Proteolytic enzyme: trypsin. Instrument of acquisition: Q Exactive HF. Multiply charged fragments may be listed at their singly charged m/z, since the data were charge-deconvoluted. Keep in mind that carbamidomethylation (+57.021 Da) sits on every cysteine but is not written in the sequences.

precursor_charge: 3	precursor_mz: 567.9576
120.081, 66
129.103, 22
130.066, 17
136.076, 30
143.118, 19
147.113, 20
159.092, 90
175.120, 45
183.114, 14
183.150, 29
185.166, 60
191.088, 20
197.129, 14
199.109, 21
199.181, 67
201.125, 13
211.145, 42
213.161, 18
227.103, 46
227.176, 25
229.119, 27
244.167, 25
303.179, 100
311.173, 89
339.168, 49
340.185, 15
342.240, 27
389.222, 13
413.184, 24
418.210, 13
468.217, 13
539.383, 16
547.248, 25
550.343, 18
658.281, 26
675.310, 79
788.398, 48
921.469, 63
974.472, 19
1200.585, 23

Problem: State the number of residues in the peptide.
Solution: Length: 14 residues.

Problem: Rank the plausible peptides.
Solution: IIAGFPEWLQEDQR
How sure: 0.99

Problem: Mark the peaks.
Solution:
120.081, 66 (Imm-F)
129.103, 22 (unknown)
130.066, 17 (unknown)
136.076, 30 (unknown)
143.118, 19 (unknown)
147.113, 20 (unknown)
159.092, 90 (Imm-W)
175.120, 45 (y1+)
183.114, 14 (unknown)
183.150, 29 (unknown)
185.166, 60 (unknown)
191.088, 20 (unknown)
197.129, 14 (unknown)
199.109, 21 (int(PE-CO))
199.181, 67 (a2+)
201.125, 13 (unknown)
211.145, 42 (unknown)
213.161, 18 (unknown)
227.103, 46 (int(PE))
227.176, 25 (b2+)
229.119, 27 (unknown)
244.167, 25 (unknown)
303.179, 100 (y2+)
311.173, 89 (unknown)
339.168, 49 (unknown)
340.185, 15 (unknown)
342.240, 27 (unknown)
389.222, 13 (int(IAGF))
413.184, 24 (int(PEW))
418.210, 13 (y3+)
468.217, 13 (unknown)
539.383, 16 (unknown)
547.248, 25 (y4+)
550.343, 18 (unknown)
658.281, 26 (y5-NH3+)
675.310, 79 (y5+)
788.398, 48 (y6+)
921.469, 63 (unknown)
974.472, 19 (y7+)
1200.585, 23 (y9+)

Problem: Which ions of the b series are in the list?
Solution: b2.